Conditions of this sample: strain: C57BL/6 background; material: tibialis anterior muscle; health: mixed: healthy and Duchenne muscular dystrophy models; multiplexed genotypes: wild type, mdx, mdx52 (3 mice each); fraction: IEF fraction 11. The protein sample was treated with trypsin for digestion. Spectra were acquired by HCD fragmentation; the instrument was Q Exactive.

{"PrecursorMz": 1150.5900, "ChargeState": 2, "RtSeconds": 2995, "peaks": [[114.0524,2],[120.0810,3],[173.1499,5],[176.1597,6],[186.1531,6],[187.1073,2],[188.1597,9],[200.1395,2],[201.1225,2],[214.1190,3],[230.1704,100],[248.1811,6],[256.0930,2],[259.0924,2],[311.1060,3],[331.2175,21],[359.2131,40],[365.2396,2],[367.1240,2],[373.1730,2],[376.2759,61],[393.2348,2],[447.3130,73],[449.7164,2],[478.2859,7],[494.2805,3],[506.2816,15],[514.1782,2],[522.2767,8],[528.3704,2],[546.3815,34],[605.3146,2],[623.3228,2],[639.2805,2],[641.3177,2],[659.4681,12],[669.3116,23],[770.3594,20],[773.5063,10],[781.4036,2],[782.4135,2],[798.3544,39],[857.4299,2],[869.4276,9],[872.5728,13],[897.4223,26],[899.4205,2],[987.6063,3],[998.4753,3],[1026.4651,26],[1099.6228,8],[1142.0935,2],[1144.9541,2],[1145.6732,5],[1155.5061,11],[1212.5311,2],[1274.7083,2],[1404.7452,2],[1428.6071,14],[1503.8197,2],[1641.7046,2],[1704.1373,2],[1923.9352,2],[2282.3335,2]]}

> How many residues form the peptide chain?
Residues: 16.

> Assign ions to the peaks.
y1: 376.2759
y2: 447.3130
y3: 546.3815
y4: 659.4681
y5: 773.5063
y6: 872.5728
y7: 987.6063
y9: 1145.6732
y10: 1274.7083
b1: 359.2131
b2: 506.2816
b3: 669.3116
b4: 798.3544
b5: 897.4223
b6: 1026.4651
b7: 1155.5061
b8: 1212.5311
b10: 1428.6071
b12: 1641.7046
y3-H2O: 528.3704
a1: 331.2175
a2: 478.2859
a3: 641.3177
a4: 770.3594
a5: 869.4276
a6: 998.4753
internal VN: 214.1190
internal EE: 259.0924
internal FM(diox): 311.1060
internal GTDV: 373.1730
imm. F: 120.0810
cleaved tag: 230.1704

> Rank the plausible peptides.
(tmt)-EFM(diox)EVEEGTDVNIVAK(tmt)
Certainty: 0.90

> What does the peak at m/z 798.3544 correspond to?
m/z 798.3544 is identified as b4, representing the first 4 residues (EFME), charge 1+.

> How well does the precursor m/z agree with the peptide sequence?
The computed m/z is 1150.5902; the error is therefore -0.2 ppm.